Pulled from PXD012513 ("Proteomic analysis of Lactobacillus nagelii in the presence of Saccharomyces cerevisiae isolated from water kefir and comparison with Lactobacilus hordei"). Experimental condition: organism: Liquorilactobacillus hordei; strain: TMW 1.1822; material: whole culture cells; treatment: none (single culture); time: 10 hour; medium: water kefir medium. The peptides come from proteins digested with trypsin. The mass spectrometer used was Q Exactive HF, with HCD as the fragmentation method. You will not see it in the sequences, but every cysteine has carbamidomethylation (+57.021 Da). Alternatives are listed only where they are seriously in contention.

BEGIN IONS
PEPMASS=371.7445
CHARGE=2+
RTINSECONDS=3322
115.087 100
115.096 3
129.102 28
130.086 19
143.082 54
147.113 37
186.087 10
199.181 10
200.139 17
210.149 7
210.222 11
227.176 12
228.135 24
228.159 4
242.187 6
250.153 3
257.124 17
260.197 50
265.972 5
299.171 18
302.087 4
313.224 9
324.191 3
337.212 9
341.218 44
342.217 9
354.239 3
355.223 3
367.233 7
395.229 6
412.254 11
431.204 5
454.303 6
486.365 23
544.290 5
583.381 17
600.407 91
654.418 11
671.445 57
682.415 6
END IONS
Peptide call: AANLLLK 80%; or AANLILK 20%
The sequence fits with Ile and with Leu.
Peak assignments (first sequence):
  115.09 a2
  129.10 y1-H2O
  130.09 y1-NH3
  143.08 b2
  147.11 y1
  186.09 internal-AN
  199.18 internal-LL-CO
  200.14 internal-NL-CO
  227.18 internal-LL
  228.14 internal-NL
  242.19 y2-H2O
  257.12 b3
  260.20 y2
  299.17 internal-ANL
  341.22 internal-NLL
  412.25 internal-ANLL
  454.30 internal-NLLL
  486.37 y4
  583.38 y5-NH3
  600.41 y5
  654.42 y6-NH3
  671.45 y6